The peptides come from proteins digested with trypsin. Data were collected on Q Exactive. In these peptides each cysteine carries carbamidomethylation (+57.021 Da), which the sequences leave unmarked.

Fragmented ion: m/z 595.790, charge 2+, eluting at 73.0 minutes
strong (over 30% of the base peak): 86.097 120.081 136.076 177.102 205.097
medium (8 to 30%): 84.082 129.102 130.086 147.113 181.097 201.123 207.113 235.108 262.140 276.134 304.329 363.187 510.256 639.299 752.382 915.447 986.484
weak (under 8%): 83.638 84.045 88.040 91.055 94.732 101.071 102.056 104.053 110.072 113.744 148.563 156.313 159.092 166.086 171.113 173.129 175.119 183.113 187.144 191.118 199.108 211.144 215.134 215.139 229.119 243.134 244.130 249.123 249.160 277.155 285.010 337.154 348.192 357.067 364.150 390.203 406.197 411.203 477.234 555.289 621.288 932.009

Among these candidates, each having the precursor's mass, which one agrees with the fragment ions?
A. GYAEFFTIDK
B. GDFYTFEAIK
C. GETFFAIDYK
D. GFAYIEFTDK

D fits best. Matches among the b and y ions: 2 for A, 1 for B, 1 for C and 10 for D.

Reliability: almost certain
Assignments: 147.113 [y1] | 262.140 [y2] | 363.187 [y3] | 510.256 [y4] | 639.299 [y5] | 752.382 [y6] | 915.447 [y7] | 986.484 [y8] | 205.097 [b2] | 276.134 [b3] | 129.102 [y1-H2O] | 130.086 [y1-NH3] | 244.130 [y2-H2O] | 621.288 [y5-H2O] | 177.102 [a2] | 207.113 [AY-CO internal] | 215.139 [IE-CO internal] | 235.108 [AY internal] | 243.134 [IE internal] | 249.123 [FT internal] | 249.160 [YI-CO internal] | 277.155 [YI internal] | 348.192 [AYI internal] | 364.150 [FTD internal] | 390.203 [IEF internal] | 406.197 [YIE internal] | 477.234 [AYIE internal] | 84.045 [E-H2O immonium] | 84.082 [K-NH3 immonium] | 86.097 [L/I immonium] | 88.040 [D immonium] | 102.056 [E immonium] | 120.081 [F immonium] | 136.076 [Y immonium]